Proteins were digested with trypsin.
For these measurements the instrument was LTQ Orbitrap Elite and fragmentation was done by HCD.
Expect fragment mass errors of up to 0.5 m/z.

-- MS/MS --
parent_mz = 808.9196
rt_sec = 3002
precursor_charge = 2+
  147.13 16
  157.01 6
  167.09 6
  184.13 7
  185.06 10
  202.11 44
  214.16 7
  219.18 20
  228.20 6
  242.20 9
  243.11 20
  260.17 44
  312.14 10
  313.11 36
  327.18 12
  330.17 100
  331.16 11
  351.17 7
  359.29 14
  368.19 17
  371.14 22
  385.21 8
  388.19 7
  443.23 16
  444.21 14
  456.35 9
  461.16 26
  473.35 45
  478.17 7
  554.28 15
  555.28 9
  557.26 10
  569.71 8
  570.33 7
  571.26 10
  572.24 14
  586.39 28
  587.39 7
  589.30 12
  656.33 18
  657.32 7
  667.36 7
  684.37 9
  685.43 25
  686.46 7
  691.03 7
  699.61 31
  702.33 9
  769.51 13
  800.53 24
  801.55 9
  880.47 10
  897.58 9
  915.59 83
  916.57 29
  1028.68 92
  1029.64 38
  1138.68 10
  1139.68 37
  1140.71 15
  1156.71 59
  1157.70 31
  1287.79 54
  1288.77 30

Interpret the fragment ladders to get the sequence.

The precursor has m/z 808.9196 and charge 2+, which gives a neutral mass of 1615.825 Da.

y-ion series, C-terminus onward, starting at 19.018 (water plus a proton):
y1 147.13: +128.11 = K/Q
y2 260.17: +113.04 = L/I
y3 359.29: +99.12 = V
y4 473.35: +114.06 = N
y5 586.39: +113.04 = L/I
y7 800.53: +214.14 = a gap (could be D + V, or L/I + T, in either order)
y8 915.59: +115.06 = D
y9 1028.68: +113.09 = L/I
y10 1156.71: +128.03 = K/Q
y11 1287.79: +131.08 = M
Step from the last y ion to MH+: 329.04 = a stretch that the mass alone does not identify

b ions in order from the N-terminus, measured from a proton (1.007):
b2 202.11: +201.10 = a gap (could be N + S, in either order)
b3 330.17: +128.06 = K/Q
b4 461.16: +130.99 = M
b5 589.30: +128.14 = K/Q
b6 702.33: +113.03 = L/I

From these steps alone: (201.10 Da)(K/Q)M(K/Q)LD(214.14 Da)LNVL(K/Q). L = Leu or Ile.

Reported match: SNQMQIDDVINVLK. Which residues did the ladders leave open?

201.10 = SN (calculated 201.075)
214.14 = DV (calculated 214.095)
Peptide mass: 1615.824 Da (calculated).

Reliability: firm, 99%
Interpreted peaks: b3 (330.17), y9 (1028.68), y8 (915.59), y10 (1156.71), y11 (1287.79), y4 (473.35), y2 (260.17), b2 (202.11), y9+i (1029.64), y10-NH3 (1139.68), b3-NH3 (313.11), y10+i (1157.70), y11+i (1288.77), y8+i (916.57), y5 (586.39), b4 (461.16), y6 or b6-NH3 (685.43), y7 (800.53), y2-NH3 (243.11), b4-H2O (443.23), y1 (147.13), y10-NH3+i (1140.71), b5-NH3 (572.24), y3 (359.29), b5 (589.30), b2-NH3 (185.06), b5-H2O (571.26), y10-H2O (1138.68), b3-H2O (312.14), y2-H2O (242.20), y8-H2O (897.58), y7+i (801.55), b6-H2O (684.37), b6 (702.33), y4-NH3 (456.35), b2-H2O (184.13), y5+i (587.39), y6-H2O (667.36)